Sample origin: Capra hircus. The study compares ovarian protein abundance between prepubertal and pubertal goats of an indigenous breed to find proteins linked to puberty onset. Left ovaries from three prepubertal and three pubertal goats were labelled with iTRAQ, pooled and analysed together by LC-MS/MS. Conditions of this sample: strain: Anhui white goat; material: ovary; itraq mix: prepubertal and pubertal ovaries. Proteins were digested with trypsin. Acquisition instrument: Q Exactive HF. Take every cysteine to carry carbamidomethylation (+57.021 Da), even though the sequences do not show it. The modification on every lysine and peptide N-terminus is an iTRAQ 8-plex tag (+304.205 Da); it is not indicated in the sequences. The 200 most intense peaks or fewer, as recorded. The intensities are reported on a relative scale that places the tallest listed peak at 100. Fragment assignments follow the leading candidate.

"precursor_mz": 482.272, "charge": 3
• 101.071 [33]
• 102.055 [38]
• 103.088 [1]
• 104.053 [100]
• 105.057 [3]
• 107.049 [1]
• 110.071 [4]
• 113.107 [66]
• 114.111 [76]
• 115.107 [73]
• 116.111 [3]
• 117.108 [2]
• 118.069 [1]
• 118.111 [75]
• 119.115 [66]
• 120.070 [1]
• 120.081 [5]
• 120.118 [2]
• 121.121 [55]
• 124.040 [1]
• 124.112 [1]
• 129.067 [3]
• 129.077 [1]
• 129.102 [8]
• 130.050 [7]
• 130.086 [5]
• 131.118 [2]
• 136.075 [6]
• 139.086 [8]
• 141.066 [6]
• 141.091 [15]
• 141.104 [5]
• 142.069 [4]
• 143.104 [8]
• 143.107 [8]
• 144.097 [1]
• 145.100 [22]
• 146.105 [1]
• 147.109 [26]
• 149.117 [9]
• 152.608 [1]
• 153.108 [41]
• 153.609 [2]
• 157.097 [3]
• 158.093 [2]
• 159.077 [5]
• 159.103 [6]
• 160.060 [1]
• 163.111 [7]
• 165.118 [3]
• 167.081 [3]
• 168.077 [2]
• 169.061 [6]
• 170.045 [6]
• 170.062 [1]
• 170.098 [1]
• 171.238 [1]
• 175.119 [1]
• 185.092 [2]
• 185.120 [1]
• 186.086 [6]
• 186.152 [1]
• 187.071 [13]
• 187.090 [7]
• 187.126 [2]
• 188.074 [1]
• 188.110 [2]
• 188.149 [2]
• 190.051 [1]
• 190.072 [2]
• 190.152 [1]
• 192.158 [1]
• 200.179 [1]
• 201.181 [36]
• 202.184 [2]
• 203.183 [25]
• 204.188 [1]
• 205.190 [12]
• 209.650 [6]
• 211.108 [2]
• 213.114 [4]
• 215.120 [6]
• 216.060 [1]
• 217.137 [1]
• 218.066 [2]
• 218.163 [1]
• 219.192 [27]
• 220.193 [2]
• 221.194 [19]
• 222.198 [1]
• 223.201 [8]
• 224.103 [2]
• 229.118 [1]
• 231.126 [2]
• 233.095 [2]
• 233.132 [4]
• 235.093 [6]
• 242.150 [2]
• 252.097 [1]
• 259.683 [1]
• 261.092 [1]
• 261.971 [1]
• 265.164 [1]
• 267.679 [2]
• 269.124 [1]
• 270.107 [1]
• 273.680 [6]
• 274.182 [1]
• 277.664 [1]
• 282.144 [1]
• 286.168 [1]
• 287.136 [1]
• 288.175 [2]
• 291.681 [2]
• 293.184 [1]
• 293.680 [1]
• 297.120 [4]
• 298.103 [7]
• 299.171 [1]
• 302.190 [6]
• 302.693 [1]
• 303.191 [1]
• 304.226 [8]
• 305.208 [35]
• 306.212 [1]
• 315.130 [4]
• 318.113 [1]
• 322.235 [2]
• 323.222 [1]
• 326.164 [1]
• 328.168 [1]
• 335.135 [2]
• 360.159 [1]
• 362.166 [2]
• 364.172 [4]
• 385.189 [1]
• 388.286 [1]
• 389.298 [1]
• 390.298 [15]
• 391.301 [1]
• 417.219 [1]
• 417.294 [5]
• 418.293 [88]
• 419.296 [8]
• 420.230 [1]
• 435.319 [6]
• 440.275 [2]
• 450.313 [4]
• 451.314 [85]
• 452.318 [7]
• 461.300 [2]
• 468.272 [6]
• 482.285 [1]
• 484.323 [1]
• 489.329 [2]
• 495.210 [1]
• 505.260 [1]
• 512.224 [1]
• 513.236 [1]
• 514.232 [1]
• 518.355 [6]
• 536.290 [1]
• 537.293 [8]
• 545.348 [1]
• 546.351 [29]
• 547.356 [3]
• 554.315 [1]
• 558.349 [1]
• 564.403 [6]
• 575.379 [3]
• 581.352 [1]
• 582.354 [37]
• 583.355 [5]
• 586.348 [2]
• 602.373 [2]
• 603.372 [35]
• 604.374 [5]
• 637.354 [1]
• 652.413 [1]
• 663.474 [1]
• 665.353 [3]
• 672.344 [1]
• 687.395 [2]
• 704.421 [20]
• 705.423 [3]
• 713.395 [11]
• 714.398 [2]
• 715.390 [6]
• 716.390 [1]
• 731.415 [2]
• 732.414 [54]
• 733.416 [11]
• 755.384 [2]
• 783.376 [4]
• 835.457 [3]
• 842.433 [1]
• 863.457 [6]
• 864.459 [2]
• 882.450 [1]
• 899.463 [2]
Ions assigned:
451.31 y1 +K
582.35 y2 +M
291.68 y2^2+
713.40 y3 +M
842.43 y4 +E
899.46 y5 +G
418.29 b1 +L
546.35 b2 +Q
603.37 b3 +G
732.41 b4 +E
863.46 b5 +M
505.26 y6-H2O^2+
586.35 b3-NH3
715.39 b4-NH3
390.30 a1
518.36 a2
575.38 a3
704.42 a4
835.46 a5
158.09 int(QG-CO)
159.08 int(GE-CO)
169.06 int(GE-H2O)
186.09 int(QG)
187.07 int(GE)
297.12 int(QGE-H2O)
315.13 int(QGE)
101.07 imm. Q
102.06 imm. E
104.05 imm. M
305.21 cleaved tag
113.11 tag reporter
114.11 tag reporter
115.11 tag reporter
116.11 tag reporter
117.11 tag reporter
118.11 tag reporter
119.12 tag reporter
120.12 tag reporter
121.12 tag reporter
105.06 imm. M 13C
188.07 int(GE) 13C
306.21 cleaved tag 13C
391.30 a1 13C
419.30 b1 13C
452.32 y1 13C
547.36 b2 13C
583.36 y2 13C
604.37 b3 13C
705.42 a4 13C
714.40 y3 13C
716.39 b4-NH3 13C
733.42 b4 13C
864.46 b5 13C
Leading candidate: LQGEMMK (prob. 0.99)
Molecular formula: C48[13C]14H109N15[15N]2O17S2; Backbone bonds with an ion: 6 of 6; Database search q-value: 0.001